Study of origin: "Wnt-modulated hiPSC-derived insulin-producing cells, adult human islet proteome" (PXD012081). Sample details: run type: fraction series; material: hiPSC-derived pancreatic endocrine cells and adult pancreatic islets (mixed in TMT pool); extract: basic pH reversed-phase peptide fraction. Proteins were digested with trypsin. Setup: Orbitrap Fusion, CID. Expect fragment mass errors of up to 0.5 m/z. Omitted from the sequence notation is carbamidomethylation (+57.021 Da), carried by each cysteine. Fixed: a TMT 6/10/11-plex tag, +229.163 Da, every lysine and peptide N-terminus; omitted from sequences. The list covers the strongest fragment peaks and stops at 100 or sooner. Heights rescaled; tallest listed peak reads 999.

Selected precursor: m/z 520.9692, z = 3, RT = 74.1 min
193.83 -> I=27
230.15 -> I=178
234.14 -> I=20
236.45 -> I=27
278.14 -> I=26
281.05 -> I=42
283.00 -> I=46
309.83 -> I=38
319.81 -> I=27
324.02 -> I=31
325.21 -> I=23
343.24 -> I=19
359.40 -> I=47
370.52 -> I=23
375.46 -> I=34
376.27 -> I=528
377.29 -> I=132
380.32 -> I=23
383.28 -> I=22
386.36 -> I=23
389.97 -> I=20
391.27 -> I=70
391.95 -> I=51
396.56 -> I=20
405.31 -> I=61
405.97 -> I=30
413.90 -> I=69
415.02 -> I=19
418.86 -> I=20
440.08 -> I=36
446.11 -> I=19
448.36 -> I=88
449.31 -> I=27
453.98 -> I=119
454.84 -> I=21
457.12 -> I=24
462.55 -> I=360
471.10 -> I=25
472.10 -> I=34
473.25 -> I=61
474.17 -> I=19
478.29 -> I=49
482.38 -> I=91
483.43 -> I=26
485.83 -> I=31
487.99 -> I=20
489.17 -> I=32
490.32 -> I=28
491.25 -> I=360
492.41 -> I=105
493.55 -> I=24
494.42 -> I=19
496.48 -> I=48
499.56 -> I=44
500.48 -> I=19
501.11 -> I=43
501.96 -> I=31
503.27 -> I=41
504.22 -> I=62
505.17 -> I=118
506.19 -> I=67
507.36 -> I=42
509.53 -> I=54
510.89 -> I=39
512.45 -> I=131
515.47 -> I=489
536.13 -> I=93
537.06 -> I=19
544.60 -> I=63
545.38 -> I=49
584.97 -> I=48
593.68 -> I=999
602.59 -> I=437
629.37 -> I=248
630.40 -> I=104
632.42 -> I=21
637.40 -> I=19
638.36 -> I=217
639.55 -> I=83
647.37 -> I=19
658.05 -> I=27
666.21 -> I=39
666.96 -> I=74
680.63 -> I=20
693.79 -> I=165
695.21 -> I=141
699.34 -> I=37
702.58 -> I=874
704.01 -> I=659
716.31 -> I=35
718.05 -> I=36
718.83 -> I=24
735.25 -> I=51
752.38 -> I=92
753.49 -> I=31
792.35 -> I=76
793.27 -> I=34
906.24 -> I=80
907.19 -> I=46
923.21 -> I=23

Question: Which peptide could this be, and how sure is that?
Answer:
* RLFYNFDK [very high, 99%]

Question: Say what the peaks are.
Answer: 376.27 y1, 491.25 y2, 638.36 y3, 752.38 y4, 386.36 b1, 462.55 b5²⁺, 536.13 b6²⁺, 593.68 b7²⁺, 482.38 b2-NH3, 629.37 b3-NH3, 377.29 y1 M+1, 483.43 b2-NH3 M+1, 492.41 y2 M+1, 630.40 b3-NH3 M+1, 639.55 y3 M+1, 753.49 y4 M+1